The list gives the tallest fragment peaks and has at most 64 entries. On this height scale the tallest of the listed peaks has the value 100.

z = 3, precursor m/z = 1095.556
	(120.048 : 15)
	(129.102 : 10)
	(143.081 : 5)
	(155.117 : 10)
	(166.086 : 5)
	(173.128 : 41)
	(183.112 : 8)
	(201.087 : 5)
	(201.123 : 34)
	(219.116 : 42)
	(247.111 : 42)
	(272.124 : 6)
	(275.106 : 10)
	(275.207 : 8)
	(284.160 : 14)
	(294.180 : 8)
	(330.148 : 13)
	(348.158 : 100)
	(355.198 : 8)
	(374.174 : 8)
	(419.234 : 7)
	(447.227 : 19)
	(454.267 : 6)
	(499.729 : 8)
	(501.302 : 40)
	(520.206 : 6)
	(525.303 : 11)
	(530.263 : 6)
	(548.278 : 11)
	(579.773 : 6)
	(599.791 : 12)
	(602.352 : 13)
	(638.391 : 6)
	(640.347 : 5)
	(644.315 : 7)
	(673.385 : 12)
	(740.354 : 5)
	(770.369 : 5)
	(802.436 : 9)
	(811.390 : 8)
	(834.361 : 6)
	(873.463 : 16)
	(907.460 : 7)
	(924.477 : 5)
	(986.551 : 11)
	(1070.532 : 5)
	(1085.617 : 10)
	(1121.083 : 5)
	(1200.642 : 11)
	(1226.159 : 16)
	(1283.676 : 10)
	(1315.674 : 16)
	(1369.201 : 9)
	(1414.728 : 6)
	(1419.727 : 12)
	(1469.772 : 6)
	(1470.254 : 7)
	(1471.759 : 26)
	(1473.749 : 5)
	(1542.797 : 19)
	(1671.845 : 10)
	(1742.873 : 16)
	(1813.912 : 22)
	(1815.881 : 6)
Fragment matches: 129.102: y1-H2O; 143.081: int. AA; 173.128: a2; 183.112: b2-H2O; 201.087: int. AE; 201.123: b2; 219.116: int. VM(ox)-CO; 247.111: int. VM(ox); 272.124: int. AAE; 275.207: y2; 284.160: b3-CH4SO; 330.148: b3-H2O; 348.158: b3; 355.198: int. PEK; 419.234: a4; 447.227: b4; 454.267: int. PLTAA; 501.302: y4; 525.303: int. PLTAAA; 530.263: b5-H2O; 548.278: b5; 602.352: y5; 673.385: y6; 770.369: b8-CH4SO; 802.436: y7; 834.361: b8; 873.463: y8; 907.460: y18 2+; 986.551: y9; 1085.617: y10; 1121.083: y23 2+; 1200.642: y11; 1226.159: y25 2+; 1315.674: y12; 1369.201: y28 2+; 1414.728: y13; 1419.727: y29 2+; 1471.759: b15; 1542.797: b16; 1671.845: y16; 1742.873: b18; 1813.912: b19
Leading candidate: TVM(ox)VTGDNPLTAAAIAAEAGVDDVLAEATPEKK (confidence 0.99)
Calculated monoisotopic mass: 3283.6494 Da
Order taken from the database: T1-V2, G6-N8, P9-L10, T11-I15, P30-E31

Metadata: Proteolysis: trypsin. The instrument was Q Exactive HF, and the fragmentation method was HCD.